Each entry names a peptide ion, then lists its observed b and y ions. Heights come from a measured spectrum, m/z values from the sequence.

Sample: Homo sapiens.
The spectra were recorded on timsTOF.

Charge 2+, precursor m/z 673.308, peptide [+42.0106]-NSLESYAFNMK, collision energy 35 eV
244.093 -> 31 [b2] | 278.153 -> 32 [y2] | 357.177 -> 29 [b3] | 392.196 -> 28 [y3] | 486.219 -> 27 [b4] |
539.265 -> 29 [y4] | 573.251 -> 42 [b5] | 610.302 -> 100 [y5] | 736.315 -> 27 [b6] | 773.365 -> 60 [y6] |
807.352 -> 39 [b7] | 860.397 -> 91 [y7] | 989.440 -> 83 [y8] | 1102.524 -> 25 [y9] | 1189.556 -> 30 [y10] |
1199.504 -> 23 [b10]

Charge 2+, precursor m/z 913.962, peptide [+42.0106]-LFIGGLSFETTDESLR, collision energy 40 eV
303.170 -> 100 [b2] | 375.235 -> 38 [y3] | 416.254 -> 72 [b3] | 473.276 -> 39 [b4] | 504.278 -> 32 [y4] |
530.297 -> 85 [b5] | 619.305 -> 16 [y5] | 643.381 -> 67 [b6] | 720.352 -> 15 [y6] | 730.413 -> 44 [b7] |
821.400 -> 34 [y7] | 877.482 -> 15 [b8] | 950.443 -> 51 [y8] | 1006.524 -> 8 [b9] | 1097.511 -> 36 [y9] |
1107.572 -> 30 [b10] | 1184.543 -> 59 [y10] | 1297.627 -> 18 [y11] | 1354.649 -> 12 [y12] | 1411.670 -> 17 [y13] |
1452.689 -> 6 [b13] | 1524.754 -> 15 [y14] | 1671.822 -> 8 [y15]

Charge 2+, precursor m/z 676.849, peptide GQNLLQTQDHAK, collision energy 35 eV
300.130 -> 45 [b3] | 355.209 -> 39 [y3] | 413.214 -> 34 [b4] | 470.236 -> 24 [y4] | 526.298 -> 34 [b5] |
598.294 -> 100 [y5] | 699.342 -> 23 [y6] | 755.405 -> 28 [b7] | 827.401 -> 56 [y7] | 883.463 -> 28 [b8] |
940.485 -> 39 [y8] | 1053.569 -> 53 [y9] | 1135.549 -> 17 [b10] | 1167.612 -> 27 [y10] | 1206.586 -> 44 [b11]

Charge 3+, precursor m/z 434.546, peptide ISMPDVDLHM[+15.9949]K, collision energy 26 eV
379.697 -> 43 [y6^2] | 429.217 -> 69 [b4] | 431.207 -> 33 [y3] | 437.210 -> 59 [y7^2] | 485.737 -> 49 [y8^2] |
544.291 -> 47 [y4] | 551.257 -> 20 [y9^2] | 578.262 -> 23 [b10^2] | 659.318 -> 20 [y5] | 758.387 -> 51 [y6] |
873.413 -> 100 [y7] | 970.466 -> 49 [y8]

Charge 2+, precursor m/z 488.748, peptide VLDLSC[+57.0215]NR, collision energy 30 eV
213.160 -> 2 [b2] | 289.162 -> 6 [y2] | 328.187 -> 12 [b3] | 449.193 -> 4 [y3] | 528.303 -> 3 [b5] |
536.225 -> 32 [y4] | 649.309 -> 20 [y5] | 764.336 -> 100 [y6] | 877.420 -> 22 [y7]

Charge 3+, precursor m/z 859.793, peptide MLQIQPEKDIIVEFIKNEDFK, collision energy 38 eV
294.181 -> 78 [y2] | 486.274 -> 59 [b4] | 520.774 -> 89 [y8^2] | 655.363 -> 45 [b11^2] | 704.897 -> 69 [b12^2] |
840.428 -> 58 [b7] | 842.953 -> 100 [b14^2] | 982.522 -> 57 [y16^2] | 1040.541 -> 64 [y8] | 1083.550 -> 53 [b9] |
1085.085 -> 34 [b18^2] | 1142.598 -> 72 [b19^2] | 1169.584 -> 36 [y9] | 1537.829 -> 33 [b13]

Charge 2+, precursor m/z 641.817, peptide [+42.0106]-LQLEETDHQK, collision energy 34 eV
284.160 -> 100 [b2] | 397.245 -> 37 [b3] | 412.230 -> 35 [y3] | 526.287 -> 25 [b4] | 527.257 -> 36 [y4] |
628.305 -> 32 [y5] | 757.348 -> 40 [y6] | 886.390 -> 38 [y7] | 999.474 -> 27 [y8] | 1127.533 -> 25 [y9]

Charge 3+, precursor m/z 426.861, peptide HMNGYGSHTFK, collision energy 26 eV
266.648 -> 52 [y4^2] | 338.674 -> 100 [y6^2] | 383.150 -> 56 [b3] | 395.229 -> 74 [y3] | 440.171 -> 80 [b4] |
442.677 -> 91 [b8^2] | 448.717 -> 48 [y8^2] | 532.288 -> 49 [y4] | 566.735 -> 51 [b10^2] | 619.320 -> 46 [y5] |
660.256 -> 48 [b6] | 676.341 -> 52 [y6] | 747.288 -> 27 [b7] | 839.405 -> 50 [y7] | 896.426 -> 21 [y8] |
1010.469 -> 34 [y9]